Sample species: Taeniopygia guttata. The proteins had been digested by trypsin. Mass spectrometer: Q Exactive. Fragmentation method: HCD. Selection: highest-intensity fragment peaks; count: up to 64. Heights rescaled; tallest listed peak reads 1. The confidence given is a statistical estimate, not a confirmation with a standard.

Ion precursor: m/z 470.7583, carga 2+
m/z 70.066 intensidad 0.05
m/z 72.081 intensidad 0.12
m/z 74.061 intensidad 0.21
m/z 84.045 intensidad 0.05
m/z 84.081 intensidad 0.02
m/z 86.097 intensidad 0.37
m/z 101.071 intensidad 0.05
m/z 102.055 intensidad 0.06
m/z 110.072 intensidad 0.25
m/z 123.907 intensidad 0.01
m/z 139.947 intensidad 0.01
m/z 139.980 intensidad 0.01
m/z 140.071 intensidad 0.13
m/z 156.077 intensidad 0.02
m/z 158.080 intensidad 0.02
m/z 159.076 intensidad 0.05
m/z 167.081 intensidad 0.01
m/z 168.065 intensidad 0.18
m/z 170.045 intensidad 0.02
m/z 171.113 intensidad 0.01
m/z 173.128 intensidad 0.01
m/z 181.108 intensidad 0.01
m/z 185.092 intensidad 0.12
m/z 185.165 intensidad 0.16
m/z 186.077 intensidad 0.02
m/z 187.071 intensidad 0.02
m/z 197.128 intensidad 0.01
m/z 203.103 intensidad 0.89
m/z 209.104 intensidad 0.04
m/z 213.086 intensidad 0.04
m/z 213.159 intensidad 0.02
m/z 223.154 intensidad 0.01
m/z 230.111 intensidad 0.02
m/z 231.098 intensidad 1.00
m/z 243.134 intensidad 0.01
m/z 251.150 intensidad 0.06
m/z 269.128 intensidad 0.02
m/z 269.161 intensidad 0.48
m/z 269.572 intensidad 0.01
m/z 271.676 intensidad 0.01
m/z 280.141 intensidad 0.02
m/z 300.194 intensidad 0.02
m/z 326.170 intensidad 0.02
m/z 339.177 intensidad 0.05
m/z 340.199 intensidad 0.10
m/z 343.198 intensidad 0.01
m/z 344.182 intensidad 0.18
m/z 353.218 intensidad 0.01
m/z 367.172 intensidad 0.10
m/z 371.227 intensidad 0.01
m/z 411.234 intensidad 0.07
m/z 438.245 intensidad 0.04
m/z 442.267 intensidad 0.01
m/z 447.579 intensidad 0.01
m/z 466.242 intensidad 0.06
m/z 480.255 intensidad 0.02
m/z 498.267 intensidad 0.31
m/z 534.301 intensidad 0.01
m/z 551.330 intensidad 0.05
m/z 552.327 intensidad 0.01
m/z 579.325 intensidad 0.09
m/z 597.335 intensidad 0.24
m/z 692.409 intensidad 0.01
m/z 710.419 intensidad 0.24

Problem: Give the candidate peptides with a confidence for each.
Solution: TELVSAAHL
Estimated confidence: near certain, 99%

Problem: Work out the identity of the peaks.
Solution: 72.081: immonium V, 74.061: a1, 84.045: immonium E-H2O, 86.097: immonium L/I, 102.055: immonium E, 110.072: immonium H, 159.076: internal SA, 181.108: internal AH-CO, 185.165: internal LV-CO, 203.103: a2, 209.104: internal AH, 213.086: b2-H2O, 213.159: internal LV, 230.111: internal SAA, 231.098: b2, 243.134: internal EL, 251.150: y2-H2O, 269.161: y2, 280.141: internal AAH, 300.194: internal LVS, 326.170: b3-H2O, 340.199: y3, 344.182: b3, 367.172: internal SAAH, 371.227: internal LVSA, 411.234: y4, 480.255: y5-H2O, 498.267: y5, 579.325: y6-H2O, 597.335: y6, 692.409: y7-H2O, 710.419: y7

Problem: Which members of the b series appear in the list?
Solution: b2 and b3.

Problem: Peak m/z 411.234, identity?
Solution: Ion: y4. m/z: 411.234. Corresponds to the last 4 residues (AAHL), charge 1+.

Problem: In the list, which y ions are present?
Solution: y2, y3, y4, y5, y6 and y7.